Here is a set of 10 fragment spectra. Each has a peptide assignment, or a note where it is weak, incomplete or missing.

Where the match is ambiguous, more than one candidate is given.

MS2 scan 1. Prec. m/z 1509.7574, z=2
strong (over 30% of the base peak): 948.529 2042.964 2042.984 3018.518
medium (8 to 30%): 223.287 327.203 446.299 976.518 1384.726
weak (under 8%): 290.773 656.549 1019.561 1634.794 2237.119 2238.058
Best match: LVNLAAAEGHPSEVMDMSFANQFLSVLK
Certainty: tentative, 60%
Measured neutral mass: 3017.500 Da
Peaks accounted for:
327.20,b_3+
446.30,y_4+
948.53,a_10+
976.52,b_10+
1384.73,y_12+
1634.79,b_16+
2042.98,y_18+
3018.52,precursor+

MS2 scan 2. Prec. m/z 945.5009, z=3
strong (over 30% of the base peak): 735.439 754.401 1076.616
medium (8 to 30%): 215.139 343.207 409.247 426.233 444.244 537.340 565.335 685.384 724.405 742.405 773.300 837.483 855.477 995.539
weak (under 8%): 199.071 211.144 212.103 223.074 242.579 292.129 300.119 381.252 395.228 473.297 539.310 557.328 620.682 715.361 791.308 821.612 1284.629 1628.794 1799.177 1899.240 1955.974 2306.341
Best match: IASATIQGISAEADSETLMPIGIGVYVK
Certainty: fairly confident, 90%
Mass error: +0.9 ppm
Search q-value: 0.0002
Measured neutral mass: 2833.481 Da
Peaks accounted for:
211.14,internal-PI
215.14,internal-TI
381.25,internal-PIGI
409.25,y_3+
426.23,b_5-H2O+
444.24,b_5+
473.30,y_9++
537.34,internal-PIGIGV
539.31,b_6-H2O+
557.33,b_6+
565.34,y_5+
685.38,b_7+
724.41,b_8-H2O+
735.44,y_7+
742.41,b_8+
837.48,b_9-H2O+
855.48,b_9+
995.54,b_11-H2O+
1076.62,y_10+
1628.79,b_17-NH3+

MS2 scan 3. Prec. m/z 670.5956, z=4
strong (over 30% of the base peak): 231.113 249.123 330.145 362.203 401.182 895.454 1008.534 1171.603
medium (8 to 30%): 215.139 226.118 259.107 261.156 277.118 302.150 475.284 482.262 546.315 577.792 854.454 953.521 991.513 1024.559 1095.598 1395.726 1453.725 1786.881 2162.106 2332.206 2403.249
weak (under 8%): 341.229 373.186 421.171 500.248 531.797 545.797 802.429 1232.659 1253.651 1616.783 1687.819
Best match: EFAAVAIRPEMVGHYLGEYAITNK
Certainty: fairly confident, 90%
Mass error: +0.2 ppm
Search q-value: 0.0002
Measured neutral mass: 2678.353 Da
Peaks accounted for:
215.14,internal-IT
249.12,a_2+
259.11,b_2-H2O+
261.16,y_2+
277.12,b_2+
330.15,b_3-H2O+
341.23,internal-AIR
362.20,y_3+
401.18,b_4-H2O+
421.17,internal-GEYA
475.28,y_4+
500.25,b_5-H2O+
577.79,y_10-NH3++
895.45,y_8+
991.51,y_9-NH3+
1008.53,y_9+
1171.60,y_10+
2162.11,y_19+
2332.21,y_21+
2403.25,y_22+

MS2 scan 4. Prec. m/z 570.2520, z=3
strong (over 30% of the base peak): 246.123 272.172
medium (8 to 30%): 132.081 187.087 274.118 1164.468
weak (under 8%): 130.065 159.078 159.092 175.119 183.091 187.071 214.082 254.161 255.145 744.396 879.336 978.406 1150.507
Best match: SWGEVC[Carbamidomethyl]DMTAGKDPR
Certainty: fairly confident, 90%
Mass error: -0.2 ppm
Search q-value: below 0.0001
Measured neutral mass: 1707.734 Da
Peaks accounted for:
159.08,internal-GE-CO
159.09,imm. W
175.12,y_1+
187.07,internal-GE
246.12,a_2+
254.16,y_2-H2O+
255.15,y_2-NH3+
272.17,y_2+
274.12,b_2+
744.40,y_7+

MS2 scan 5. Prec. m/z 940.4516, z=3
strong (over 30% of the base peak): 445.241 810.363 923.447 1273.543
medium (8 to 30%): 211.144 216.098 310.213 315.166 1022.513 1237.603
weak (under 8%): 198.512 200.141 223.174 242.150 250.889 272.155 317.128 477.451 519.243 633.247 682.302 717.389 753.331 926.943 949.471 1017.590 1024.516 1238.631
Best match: LQDM[Oxidation]EYDKYAPLVSQVIGAYDDAAK
Certainty: fairly confident, 90%
Mass error: -1.5 ppm
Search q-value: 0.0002
Measured neutral mass: 2818.333 Da
Peaks accounted for:
200.14,y_2-H2O+
211.14,internal-PL
216.10,internal-SQ
242.15,b_2+
310.21,internal-PLV
315.17,internal-VSQ
445.24,internal-YAPL
519.24,y_5+
633.25,b_5+
682.30,y_6+
753.33,y_7+
810.36,y_8+
923.45,y_9+
1022.51,y_10+
1237.60,y_12+
1273.54,b_10+

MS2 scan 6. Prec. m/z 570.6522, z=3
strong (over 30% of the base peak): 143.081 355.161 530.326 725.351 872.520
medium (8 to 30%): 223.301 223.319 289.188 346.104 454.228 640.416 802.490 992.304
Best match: AAEPEQVLASAIGALAAK
Certainty: fairly confident, 90%
Mass error: -0.7 ppm
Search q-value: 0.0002
Measured neutral mass: 1708.935 Da
Peaks accounted for:
143.08,b_2+
289.19,y_3+
355.16,internal-PEQ
454.23,internal-PEQV
530.33,y_6+
725.35,b_7+
872.52,y_10+

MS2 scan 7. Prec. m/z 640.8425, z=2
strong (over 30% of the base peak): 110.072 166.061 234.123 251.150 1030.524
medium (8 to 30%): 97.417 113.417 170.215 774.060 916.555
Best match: IHGAINPM[Oxidation]NLGK
Certainty: tentative, 60%
Measured neutral mass: 1279.670 Da
Peaks accounted for:
110.07,imm. H
251.15,b_2+
1030.52,y_10+

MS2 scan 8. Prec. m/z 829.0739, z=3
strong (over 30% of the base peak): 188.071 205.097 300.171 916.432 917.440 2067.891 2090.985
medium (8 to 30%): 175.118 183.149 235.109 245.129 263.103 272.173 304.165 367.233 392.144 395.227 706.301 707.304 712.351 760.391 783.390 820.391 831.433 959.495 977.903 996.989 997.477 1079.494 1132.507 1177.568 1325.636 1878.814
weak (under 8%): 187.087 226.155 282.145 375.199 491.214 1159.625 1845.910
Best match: [Gln->pyro-Glu]-QVAIPKELEDAMSMQAQAEREK
Certainty: fairly confident, 90%
Mass error: +0.4 ppm
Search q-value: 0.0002
Measured neutral mass: 2484.200 Da
Peaks accounted for:
282.15,b_3+
367.23,a_4+
395.23,b_4+
712.35,internal-PKELED
760.39,y_6+
831.43,y_7+
959.50,y_8+
997.48,y_17++
1177.57,y_10+
2090.99,y_18+

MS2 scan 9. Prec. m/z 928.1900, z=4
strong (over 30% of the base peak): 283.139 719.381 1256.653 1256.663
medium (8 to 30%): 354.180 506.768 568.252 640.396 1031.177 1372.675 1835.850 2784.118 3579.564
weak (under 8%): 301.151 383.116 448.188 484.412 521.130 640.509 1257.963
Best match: AGATATMPVM[Oxidation]DAFWGDRM[Oxidation]GQLVDPFGHVWSVATR
Certainty: doubtful, 20%
Close rivals: AGATATM[Oxidation]PVM[Oxidation]DAFWGDRMGQLVDPFGHVWSVATR, doubtful, 20%; AGATATM[Oxidation]PVMDAFWGDRM[Oxidation]GQLVDPFGHVWSVATR, doubtful, 20%
Positional isomers that this scan does not fully resolve.
Measured neutral mass: 3708.731 Da
Peaks accounted for under the best match:
283.14,b_4-H2O+
301.15,b_4+
354.18,b_5-H2O+
506.77,y_9++
719.38,y_6+
1256.65,y_11+

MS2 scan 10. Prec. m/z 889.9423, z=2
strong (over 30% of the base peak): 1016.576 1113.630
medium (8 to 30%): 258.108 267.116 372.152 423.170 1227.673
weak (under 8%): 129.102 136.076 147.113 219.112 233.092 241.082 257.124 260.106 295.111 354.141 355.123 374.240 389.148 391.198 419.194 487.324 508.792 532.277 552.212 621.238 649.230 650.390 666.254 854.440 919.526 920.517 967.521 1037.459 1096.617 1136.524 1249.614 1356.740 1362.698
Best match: YMQENPPPTAYLNLK
Certainty: confident, 99%
Mass error: -0.5 ppm
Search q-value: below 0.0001
Measured neutral mass: 1777.870 Da
Peaks accounted for:
129.10,y_1-H2O+
136.08,imm. Y
147.11,y_1+
258.11,internal-QE
260.11,internal-MQ
267.12,a_2+
295.11,b_2+
354.14,internal-QEN-H2O
372.15,internal-QEN
374.24,y_3+
389.15,internal-MQE
391.20,internal-YLN
423.17,b_3+
487.32,y_4+
508.79,y_9++
552.21,b_4+
649.23,b_5-NH3+
650.39,y_5+
666.25,b_5+
919.53,y_8+
1016.58,y_9+
1113.63,y_10+
1227.67,y_11+

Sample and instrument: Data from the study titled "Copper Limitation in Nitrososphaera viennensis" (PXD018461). Organism: Nitrososphaera viennensis EN76. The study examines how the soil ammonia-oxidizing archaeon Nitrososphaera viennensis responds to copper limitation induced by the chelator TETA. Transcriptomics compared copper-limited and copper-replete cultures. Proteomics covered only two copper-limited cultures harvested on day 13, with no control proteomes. Proteins were proteolysed with trypsin. The mass spectrometer was Q Exactive Plus. Peaks come from MaxQuant's processed lists, in which most multiply charged fragments are given as 1+.